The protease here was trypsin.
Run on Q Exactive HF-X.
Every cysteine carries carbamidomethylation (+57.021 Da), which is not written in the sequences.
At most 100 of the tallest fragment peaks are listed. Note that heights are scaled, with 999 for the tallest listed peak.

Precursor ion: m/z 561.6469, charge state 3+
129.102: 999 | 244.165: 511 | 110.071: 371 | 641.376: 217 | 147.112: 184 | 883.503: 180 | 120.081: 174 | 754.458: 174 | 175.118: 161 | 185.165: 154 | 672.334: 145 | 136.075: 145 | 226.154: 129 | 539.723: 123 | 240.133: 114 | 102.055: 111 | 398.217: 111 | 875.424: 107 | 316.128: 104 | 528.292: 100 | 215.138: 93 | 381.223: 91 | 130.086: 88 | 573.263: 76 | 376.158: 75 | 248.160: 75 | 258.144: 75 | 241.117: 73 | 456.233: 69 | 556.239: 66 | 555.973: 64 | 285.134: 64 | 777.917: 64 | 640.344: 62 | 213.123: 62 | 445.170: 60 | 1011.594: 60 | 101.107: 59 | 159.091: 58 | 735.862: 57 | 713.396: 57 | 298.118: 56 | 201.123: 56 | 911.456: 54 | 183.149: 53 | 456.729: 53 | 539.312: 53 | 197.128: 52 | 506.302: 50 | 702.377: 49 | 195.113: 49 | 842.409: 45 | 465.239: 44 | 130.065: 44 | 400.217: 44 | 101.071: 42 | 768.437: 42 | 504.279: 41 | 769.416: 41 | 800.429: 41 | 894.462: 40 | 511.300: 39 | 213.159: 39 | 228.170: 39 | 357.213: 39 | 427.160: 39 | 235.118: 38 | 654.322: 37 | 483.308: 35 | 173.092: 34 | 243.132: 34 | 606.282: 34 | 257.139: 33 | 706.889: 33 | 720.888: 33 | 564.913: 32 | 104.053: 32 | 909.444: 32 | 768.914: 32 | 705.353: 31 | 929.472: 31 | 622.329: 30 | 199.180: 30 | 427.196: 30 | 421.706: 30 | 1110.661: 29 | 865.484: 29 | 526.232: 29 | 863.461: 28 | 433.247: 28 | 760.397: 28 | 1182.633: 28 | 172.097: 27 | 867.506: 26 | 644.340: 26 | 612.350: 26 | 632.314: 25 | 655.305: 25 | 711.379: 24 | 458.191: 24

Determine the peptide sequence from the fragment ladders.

The precursor has m/z 561.6469 and charge 3+, which gives a neutral mass of 1681.919 Da.

From a start of water plus a proton (19.018), the y ions read from the C-terminal end:
y1 147.112: +128.094 = K
y2 244.165: +97.053 = P
y3 381.223: +137.058 = H
y4 528.292: +147.069 = F
y5 641.376: +113.084 = L/I
y6 754.458: +113.082 = L/I
y7 883.503: +129.045 = E
y8 1011.594: +128.091 = K
y9 1110.661: +99.067 = V
What is left from the last y ion to MH+: 572.27 = a stretch of undetermined residues

b series, read from the N-terminus, beginning at a proton (1.007):
b2 258.144: +257.137 = possibly E + K, or R + T
b4 573.263: +315.119 = possibly E + W
b5 672.334: +99.071 = V
b6 800.429: +128.095 = K
b7 929.472: +129.043 = E

So far the sequence reads [gap 257.137][gap 315.119]VKELLFHPK, with masses in place of the unread parts. L stands for leucine or isoleucine, which have the same mass.

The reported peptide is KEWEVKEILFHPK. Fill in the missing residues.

Gap 257.137 -> KE (257.138)
Gap 315.119 -> WE (315.122)
Peptide mass: 1681.919 Da (calculated).

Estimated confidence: almost certain
Peak identities: 129.10 is y1-H2O, 244.17 is y2, 110.07 is imm(H), 641.38 is y5, 147.11 is y1, 883.50 is y7, 120.08 is imm(F), 754.46 is y6, 672.33 is b5, 226.15 is y2-H2O, 240.13 is b2-H2O, 102.06 is imm(E), 398.22 is internal LFH, 316.13 is internal EW, 528.29 is y4, 215.14 is internal EI-CO, 381.22 is y3, 130.09 is y1-NH3, 573.26 is b4, 258.14 is b2, 241.12 is b2-NH3, 456.23 is b7-H2O 2+, 556.24 is b4-NH3, 555.97 is prec-NH3 3+, 285.13 is internal FH, 777.92 is y12 2+, 445.17 is internal EWE, 1011.59 is y8, 101.11 is a1, 159.09 is imm(W), 713.40 is y11 2+, 298.12 is internal EW-H2O, 911.46 is b7-H2O, 456.73 is b7-NH3 2+, 506.30 is y8 2+, 465.24 is b7 2+, 769.42 is b12 2+ M+1, 800.43 is b6, 511.30 is internal ILFH, 228.17 is internal VK, 357.21 is internal EVK, 427.16 is internal EWE-H2O, 235.12 is internal HP, 654.32 is b5-H2O, 243.13 is internal EI, 257.14 is internal FH-CO, 768.91 is b12 2+, 929.47 is b7, 427.20 is b3-NH3, 1110.66 is y9, 865.48 is y7-H2O, 433.25 is y7-H2O 2+, 760.40 is b12-NH3 2+, 644.34 is a5, 655.31 is b5-NH3, 711.38 is b11-H2O 2+